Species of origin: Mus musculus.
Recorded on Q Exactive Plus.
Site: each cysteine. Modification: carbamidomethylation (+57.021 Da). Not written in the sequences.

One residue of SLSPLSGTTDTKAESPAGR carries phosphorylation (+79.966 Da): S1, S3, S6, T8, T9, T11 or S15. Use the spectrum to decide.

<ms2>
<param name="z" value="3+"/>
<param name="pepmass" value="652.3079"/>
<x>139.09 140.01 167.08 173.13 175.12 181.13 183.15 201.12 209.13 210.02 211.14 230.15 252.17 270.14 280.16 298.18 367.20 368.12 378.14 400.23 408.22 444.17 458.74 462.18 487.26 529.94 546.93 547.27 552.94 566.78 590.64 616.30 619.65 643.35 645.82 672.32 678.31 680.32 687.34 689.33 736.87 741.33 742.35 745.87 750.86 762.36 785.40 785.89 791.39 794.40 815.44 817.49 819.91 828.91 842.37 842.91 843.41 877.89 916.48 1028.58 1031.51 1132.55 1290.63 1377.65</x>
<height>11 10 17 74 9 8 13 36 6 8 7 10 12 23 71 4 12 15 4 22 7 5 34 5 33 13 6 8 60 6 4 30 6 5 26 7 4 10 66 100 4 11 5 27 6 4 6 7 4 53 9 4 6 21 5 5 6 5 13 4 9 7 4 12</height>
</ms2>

The evidence from b2 at 201.12 and y17^2+ at 877.89 fits S3 and not S1. S3, not S6, is consistent with y14^2+ at 689.33, y15^2+ at 745.87 and y16^2+ at 794.40. Placement on S3 fits y14^2+ at 689.33, y15^2+ at 745.87 and y16^2+ at 794.40; placement on T8 does not. So it is S3: SLS[Phospho]PLSGTTDTKAESPAGR.

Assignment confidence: 0.99
Ions assigned: y14^2+ (689.33) | a2 (173.13) | int PLS-H2O (280.16) | y7 (687.34) | y16^2+ (794.40) | b2 (201.12) | y9^2+ (458.74) | y5 (487.26) | y6 (616.30) | y15^2+ (745.87) | y13^2+ (645.82) | b3-H3PO4 (270.14) | y4 (400.23) | y17-H3PO4^2+ (828.91) | b3 (368.12) | y9 (916.48) | y16^3+ (529.94) | int PL-CO (183.15) | y14 (1377.65) | b4-H3PO4 (367.20) | y14-H2O^2+ (680.32) | int TK (230.15) | y8 (815.44) | y10 (1031.51) | y1 (175.12) | y11 (1132.55) | int PL (211.14) | y16-NH3^2+ (785.89) | y8^2+ (408.22) | y11^2+ (566.78) | precursor-H3PO4^3+ (619.65) | y16-H2O^2+ (785.40) | y17^2+ (877.89) | int PLS (298.18) | y13 (1290.63) | y15-H2O^2+ (736.87) | int LS[Phospho]P (378.14)